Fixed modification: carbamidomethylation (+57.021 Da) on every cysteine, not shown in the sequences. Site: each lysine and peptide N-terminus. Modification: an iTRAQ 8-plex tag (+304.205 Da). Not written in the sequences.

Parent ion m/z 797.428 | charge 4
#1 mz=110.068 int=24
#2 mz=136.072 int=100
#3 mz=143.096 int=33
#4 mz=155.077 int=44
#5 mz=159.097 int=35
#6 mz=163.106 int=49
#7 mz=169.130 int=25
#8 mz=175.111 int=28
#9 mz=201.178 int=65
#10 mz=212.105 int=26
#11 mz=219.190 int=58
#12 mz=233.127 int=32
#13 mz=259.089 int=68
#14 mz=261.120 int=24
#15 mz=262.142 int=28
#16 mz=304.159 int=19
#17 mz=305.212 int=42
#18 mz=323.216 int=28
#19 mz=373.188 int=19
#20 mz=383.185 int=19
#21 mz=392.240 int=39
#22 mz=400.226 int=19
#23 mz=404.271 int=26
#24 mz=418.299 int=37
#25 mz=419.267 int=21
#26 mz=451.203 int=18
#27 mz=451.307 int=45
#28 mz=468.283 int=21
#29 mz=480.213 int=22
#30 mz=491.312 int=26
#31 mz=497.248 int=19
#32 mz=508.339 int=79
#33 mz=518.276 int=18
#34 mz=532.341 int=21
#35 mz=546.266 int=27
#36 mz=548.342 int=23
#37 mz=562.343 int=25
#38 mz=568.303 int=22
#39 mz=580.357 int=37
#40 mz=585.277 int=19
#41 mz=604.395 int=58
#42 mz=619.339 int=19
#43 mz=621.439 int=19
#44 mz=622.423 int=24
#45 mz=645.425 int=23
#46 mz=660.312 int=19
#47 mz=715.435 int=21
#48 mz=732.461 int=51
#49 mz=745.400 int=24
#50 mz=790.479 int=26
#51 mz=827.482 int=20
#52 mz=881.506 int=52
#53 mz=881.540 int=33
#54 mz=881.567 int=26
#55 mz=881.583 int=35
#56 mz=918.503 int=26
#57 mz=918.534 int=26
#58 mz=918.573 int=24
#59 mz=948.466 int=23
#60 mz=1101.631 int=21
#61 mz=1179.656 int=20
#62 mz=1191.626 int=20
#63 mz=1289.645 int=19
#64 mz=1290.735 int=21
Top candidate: SVIQEGMQLAATPNIGDYIPYIGK
ID confidence: 90%
Modifications: only the fixed ones; Intensity explained: 18%; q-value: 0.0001; Protein: Cytochrome P450 (Ahy_A03g011933, A0A445DS51); Residues: 198-221; Species: Arachis hypogaea; Precursor neutral mass: 3185.683 Da; Order not shown by the fragments: E5-I19, P20-I22, G23-K24
Interpreted peaks: y2+ = 508.339, y5+ = 881.540, b1+ = 392.240, b2+ = 491.312, b3+ = 604.395, b4+ = 732.461, b4-NH3+ = 715.435, cleaved tag = 305.212

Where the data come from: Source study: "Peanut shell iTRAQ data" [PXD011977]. The sample was taken from Arachis hypogaea. Sample details: run type: fraction series; material: shell; extract: high-pH reversed-phase peptide fraction; itraq channels: mixed treatment conditions. The digestion used trypsin. Acquisition instrument: TripleTOF 5600.